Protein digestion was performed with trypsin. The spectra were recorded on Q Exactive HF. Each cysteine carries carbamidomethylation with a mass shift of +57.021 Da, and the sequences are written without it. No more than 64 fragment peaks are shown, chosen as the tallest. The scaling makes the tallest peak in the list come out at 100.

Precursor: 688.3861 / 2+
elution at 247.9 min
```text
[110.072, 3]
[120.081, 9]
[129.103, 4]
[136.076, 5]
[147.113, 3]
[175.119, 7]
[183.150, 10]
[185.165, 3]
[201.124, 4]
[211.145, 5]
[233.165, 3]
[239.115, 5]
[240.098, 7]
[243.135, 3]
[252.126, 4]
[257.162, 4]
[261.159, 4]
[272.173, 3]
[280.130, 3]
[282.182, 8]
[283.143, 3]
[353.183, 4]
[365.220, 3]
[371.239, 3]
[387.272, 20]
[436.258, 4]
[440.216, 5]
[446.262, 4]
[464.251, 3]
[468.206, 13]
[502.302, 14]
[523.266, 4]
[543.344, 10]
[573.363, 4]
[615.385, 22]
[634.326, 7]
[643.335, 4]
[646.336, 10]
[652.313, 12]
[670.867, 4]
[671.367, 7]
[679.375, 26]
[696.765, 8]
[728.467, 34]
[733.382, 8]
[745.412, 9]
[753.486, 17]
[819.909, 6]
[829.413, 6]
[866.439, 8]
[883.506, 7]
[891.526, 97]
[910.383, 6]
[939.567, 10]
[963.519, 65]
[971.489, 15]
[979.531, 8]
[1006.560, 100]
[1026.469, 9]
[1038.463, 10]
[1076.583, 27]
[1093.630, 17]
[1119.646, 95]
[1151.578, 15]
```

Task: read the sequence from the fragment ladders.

Precursor m/z 688.3861, charge 2+, neutral mass 1374.758 Da.

Stepping through the y ions from the C-terminus, beginning from water plus a proton (19.018):
y1 175.119: +156.101 = R
y3 387.272: +212.153 = a gap (could be L/I + V, in either order)
y4 502.302: +115.030 = D
y5 615.385: +113.083 = L/I
y6 728.467: +113.082 = L/I
y7 891.526: +163.059 = Y
y8 1006.560: +115.034 = D
y9 1119.646: +113.086 = L/I
Taking the last y ion from MH+ leaves 256.12 = a gap consistent with Q + Q

From these steps alone: <256.12>LDYLLD<212.153>R. L stands for leucine or isoleucine, which have the same mass.

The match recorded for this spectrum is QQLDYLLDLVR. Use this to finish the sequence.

256.12 = QQ (calculated 256.117)
212.153 = LV (calculated 212.152)
Whole peptide: calculated 1374.751 Da, measured 1374.758.

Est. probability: 0.99
Assigned peaks: y8 (1006.560), y7 (891.526), y9 (1119.646), y6 (728.467), p-H2O(2+) (679.375), y5 (615.385), y3 (387.272), b8-H2O (971.489), y4 (502.302), b4-NH3 (468.206), y1 (175.119), b2-NH3 (240.098), b2-H2O (239.115), imm(Y) (136.076), y2-NH3 (257.162), b3-NH3 (353.183)